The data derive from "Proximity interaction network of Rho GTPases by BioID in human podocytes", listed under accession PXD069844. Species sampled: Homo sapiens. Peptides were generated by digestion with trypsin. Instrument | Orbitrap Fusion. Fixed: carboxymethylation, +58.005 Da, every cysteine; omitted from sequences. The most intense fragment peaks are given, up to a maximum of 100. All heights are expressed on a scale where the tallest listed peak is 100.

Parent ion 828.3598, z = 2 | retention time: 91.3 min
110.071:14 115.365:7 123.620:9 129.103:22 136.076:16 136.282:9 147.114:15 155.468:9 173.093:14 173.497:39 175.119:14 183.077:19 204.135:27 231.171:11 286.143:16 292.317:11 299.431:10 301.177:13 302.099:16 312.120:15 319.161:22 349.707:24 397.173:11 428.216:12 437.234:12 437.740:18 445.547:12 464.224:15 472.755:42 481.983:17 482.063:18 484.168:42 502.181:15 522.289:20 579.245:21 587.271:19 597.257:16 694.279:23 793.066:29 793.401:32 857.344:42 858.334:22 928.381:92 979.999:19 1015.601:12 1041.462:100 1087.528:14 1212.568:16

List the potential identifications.
EAEDGIIAYDDCGVK
Confidence: confident
Could also be: nothing close

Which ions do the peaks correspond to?
147.11 y1 +K
464.22 y4 +CGV
579.25 y5 +D
694.28 y6 +D
857.34 y7 +Y
928.38 y8 +A
1041.46 y9 +I
502.18 b5
129.10 y1-H2O
183.08 b2-H2O
312.12 b3-H2O
484.17 b5-H2O
597.26 b6-H2O
173.09 a2
286.14 internal-DGI
302.10 internal-EDG
136.08 immonium Y

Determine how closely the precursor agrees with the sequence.
The m/z calculates to 828.3589, so the error is +1.1 ppm.

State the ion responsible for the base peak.
The peak at m/z 1041.462 is assigned to y9, which represents the last 9 residues (IAYDDCGVK), charge 1+.